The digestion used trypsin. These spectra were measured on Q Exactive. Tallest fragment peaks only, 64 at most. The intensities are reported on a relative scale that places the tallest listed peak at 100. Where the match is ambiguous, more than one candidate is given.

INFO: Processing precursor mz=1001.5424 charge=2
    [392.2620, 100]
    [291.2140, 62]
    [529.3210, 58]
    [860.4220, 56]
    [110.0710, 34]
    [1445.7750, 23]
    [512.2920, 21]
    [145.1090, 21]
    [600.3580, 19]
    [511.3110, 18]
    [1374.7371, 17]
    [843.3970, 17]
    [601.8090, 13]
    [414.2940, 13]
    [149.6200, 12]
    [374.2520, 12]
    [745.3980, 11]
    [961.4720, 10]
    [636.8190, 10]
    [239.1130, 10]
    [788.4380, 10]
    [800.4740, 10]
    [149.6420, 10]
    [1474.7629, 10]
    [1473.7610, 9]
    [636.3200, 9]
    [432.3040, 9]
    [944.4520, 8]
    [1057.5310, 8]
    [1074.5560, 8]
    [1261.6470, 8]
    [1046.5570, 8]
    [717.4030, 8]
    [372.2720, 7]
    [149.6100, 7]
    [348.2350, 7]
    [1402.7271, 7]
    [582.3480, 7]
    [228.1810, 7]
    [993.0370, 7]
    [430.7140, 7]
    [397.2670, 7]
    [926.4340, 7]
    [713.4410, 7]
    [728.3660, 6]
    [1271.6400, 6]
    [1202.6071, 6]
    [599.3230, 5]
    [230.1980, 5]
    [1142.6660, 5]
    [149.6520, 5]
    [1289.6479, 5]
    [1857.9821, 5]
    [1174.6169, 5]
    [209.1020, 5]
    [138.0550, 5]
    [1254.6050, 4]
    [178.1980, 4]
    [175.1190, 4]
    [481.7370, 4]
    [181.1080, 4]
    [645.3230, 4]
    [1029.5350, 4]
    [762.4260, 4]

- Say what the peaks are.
  291.2140	y1 +K[+144.1021]
392.2620	y2 +T
600.3580	y4 +AH
713.4410	y5 +L
800.4740	y6 +S
1142.6660	y9 +TLQ
414.2940	b2 +[+144.1021]-LR
529.3210	b3 +D
745.3980	b5 +SE
860.4220	b6 +D
961.4720	b7 +T
1074.5560	b8 +L
1202.6071	b9 +Q
601.8090	b9²⁺
1289.6479	b10 +S
645.3230	b10²⁺
1402.7271	b11 +L
1473.7610	b12 +A
374.2520	y2-H2O
582.3480	y4-H2O
397.2670	b2-NH3
511.3110	b3-H2O
512.2920	b3-NH3
599.3230	b4-NH3
728.3660	b5-NH3
843.3970	b6-NH3
944.4520	b7-NH3
1057.5310	b8-NH3
1271.6400	b10-H2O
636.3200	b10-H2O²⁺
636.8190	b10-NH3²⁺
230.1980	a1
717.4030	a5
1046.5570	a8
1174.6169	a9
1261.6470	a10
1374.7371	a11
1445.7750	a12
993.0370	parent-NH3²⁺
181.1080	int. AH-CO
209.1020	int. AH
239.1130	int. HT
110.0710	Imm-H
145.1090	tag ion
1474.7629	b12 13C

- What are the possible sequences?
  [+144.1021]-LRDSEDTLQSLAHTK[+144.1021]
Probability correct: 0.99

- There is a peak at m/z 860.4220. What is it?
  The peak at m/z 860.4220 belongs to b6, i.e. the first 6 residues (LRDSED), charge 1+.

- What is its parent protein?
  Tektin-3 (Tekt3, Q6X6Z7), residues 438 to 452.

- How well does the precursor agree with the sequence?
  Compared with the calculated m/z (1001.5440), the error amounts to -1.6 ppm.